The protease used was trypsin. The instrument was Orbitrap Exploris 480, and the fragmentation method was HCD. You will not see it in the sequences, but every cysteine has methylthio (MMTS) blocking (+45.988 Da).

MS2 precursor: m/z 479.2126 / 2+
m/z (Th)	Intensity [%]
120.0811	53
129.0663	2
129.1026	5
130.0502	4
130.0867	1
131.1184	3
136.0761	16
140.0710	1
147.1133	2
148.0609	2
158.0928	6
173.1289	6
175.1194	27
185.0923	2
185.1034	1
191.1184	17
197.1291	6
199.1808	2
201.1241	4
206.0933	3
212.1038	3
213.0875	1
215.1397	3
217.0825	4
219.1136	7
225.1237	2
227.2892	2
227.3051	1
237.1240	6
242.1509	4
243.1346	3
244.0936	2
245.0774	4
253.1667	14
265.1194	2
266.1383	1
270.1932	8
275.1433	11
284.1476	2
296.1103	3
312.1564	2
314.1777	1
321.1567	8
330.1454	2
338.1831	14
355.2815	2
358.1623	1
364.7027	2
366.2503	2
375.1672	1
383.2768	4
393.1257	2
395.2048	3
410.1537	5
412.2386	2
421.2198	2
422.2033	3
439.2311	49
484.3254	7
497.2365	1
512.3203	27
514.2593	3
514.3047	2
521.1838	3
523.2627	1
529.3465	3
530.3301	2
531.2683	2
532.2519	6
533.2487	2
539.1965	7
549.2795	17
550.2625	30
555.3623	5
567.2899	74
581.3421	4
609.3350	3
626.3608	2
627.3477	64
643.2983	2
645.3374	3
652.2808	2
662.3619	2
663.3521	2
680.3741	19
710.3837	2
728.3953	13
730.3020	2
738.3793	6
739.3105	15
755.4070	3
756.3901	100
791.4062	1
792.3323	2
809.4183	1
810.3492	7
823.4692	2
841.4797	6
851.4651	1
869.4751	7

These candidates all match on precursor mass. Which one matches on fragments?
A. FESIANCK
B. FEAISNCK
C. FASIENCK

Final answer: C, FASIENCK.

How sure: 99%
Peaks accounted for:
120.0811 imm(F)
129.1026 y(1)-18
130.0867 y(1)-17
147.1133 y(1)
191.1184 a(2)
219.1136 b(2)
296.1103 y(2)
393.1257 y(3)-17
410.1537 y(3)
521.1838 y(4)-18
539.1965 y(4)
652.2808 y(5)
739.3105 y(6)
792.3323 y(7)-18
810.3492 y(7)